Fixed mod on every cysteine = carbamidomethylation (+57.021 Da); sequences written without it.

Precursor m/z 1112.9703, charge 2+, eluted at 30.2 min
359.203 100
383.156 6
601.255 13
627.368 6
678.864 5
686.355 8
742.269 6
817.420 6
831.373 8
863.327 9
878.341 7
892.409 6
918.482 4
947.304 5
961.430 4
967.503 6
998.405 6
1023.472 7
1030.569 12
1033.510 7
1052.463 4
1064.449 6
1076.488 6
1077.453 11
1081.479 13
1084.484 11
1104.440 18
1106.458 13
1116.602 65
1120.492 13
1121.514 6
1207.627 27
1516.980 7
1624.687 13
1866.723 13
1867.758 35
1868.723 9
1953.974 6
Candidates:
* TQQAGDDM[+15.9949]EIGEEEM[+15.9949]AVPSR | probable, 90%
Molecular formula: C87H141N25O39S2; Monoisotopic mass: 2223.9260 Da; Precursor mass error: +0.0 ppm; Explained intensity: 43%; Backbone bonds with an ion: 6 of 19
Interpreted peaks: 359.20 is y3, 601.26 is b6, 863.33 is b8, 998.41 is y18^2, 1104.44 is precursor-NH3^2, 1120.49 is y10, 1624.69 is y14, 1866.72 is b17, 1867.76 is y17

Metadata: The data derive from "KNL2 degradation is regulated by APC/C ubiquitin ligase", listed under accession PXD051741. Organism: Arabidopsis thaliana. Conditions of this sample: extract: IgG bead affinity purification, in-gel tryptic digest. The digest was prepared with trypsin. Note that the instrument was maXis.